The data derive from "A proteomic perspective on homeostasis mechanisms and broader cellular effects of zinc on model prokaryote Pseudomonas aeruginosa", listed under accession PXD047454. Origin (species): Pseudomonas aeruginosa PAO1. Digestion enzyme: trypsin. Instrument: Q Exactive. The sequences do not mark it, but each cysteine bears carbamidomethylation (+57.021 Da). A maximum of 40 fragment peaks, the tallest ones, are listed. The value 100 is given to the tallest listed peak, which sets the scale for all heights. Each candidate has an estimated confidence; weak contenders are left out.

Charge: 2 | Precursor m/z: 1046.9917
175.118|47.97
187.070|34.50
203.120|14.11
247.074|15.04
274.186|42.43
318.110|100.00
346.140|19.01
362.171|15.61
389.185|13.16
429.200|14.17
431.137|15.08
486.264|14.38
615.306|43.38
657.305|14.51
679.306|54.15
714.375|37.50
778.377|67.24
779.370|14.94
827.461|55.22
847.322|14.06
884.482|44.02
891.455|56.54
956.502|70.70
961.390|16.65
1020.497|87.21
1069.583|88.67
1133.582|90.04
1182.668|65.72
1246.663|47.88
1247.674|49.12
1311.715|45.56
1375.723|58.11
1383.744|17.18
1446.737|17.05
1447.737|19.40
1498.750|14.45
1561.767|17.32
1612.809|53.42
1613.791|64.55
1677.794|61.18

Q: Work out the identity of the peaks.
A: 318.110 -> b3; 1133.582 -> y9; 1069.583 -> y9-64; 1020.497 -> y8; 956.502 -> y8-64; 778.377 -> y6; 1182.668 -> y10-64; 891.455 -> y7; 827.461 -> y7-64; 679.306 -> y5; 1247.674 -> y10 iso1; 175.118 -> y1; 1246.663 -> y10; 1311.715 -> y11-64; 615.306 -> y5-64; 274.186 -> y2; 714.375 -> y6-64; 187.070 -> b2; 1447.737 -> y12 iso1; 346.140 -> int. DMV; 1561.767 -> y13; 1446.737 -> y12; 431.137 -> int. DDAE; 247.074 -> int. DM; 486.264 -> y4-64

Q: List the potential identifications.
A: ADMVDDAELLELVEM[Oxidation]EVR
ID confidence: 99%

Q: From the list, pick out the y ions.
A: y1, y2, y5, y6, y7, y8, y9, y10, y12 and y13.

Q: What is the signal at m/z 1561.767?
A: The ion at m/z 1561.767 is y13, corresponding to the last 13 residues (DAELLELVEMEVR), charge 1+.

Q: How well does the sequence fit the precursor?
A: Calculation gives m/z 1046.9925, hence an error of -0.8 ppm.

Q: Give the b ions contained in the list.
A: b2 and b3.